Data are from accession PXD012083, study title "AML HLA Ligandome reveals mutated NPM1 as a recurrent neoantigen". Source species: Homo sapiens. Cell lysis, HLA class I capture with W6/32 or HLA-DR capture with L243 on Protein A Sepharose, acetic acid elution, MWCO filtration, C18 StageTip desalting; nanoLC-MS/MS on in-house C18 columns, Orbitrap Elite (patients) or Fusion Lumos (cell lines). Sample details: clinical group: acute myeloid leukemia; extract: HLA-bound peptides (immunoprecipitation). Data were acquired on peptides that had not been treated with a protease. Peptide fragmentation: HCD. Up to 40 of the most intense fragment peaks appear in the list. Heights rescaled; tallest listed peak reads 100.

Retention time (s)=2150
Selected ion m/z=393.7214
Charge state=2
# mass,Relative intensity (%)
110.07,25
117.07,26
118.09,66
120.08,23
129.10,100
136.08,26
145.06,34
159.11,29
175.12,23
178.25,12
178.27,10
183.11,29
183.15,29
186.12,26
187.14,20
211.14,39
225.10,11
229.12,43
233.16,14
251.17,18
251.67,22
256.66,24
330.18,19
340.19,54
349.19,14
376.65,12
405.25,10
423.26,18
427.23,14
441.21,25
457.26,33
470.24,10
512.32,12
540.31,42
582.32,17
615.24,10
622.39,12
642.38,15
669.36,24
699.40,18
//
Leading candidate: SGGKPLEV
Confidence: 0.99
Monoisotopic mass: 785.4283 Da | Error: -0.1 ppm | Bond coverage: 6 of 7 | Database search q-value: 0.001 | Organism: Homo sapiens | Observed mass: 785.428 Da | Order not shown by the fragments: G3-K4
Assigned peaks:
a2: 117.07
y1: 118.09
b2: 145.06
y2-H2O: 229.12
b4: 330.18
PLE internal: 340.19
b5: 427.23
y4: 457.26
b6: 540.31
y6: 642.38
b7: 669.36
y7: 699.40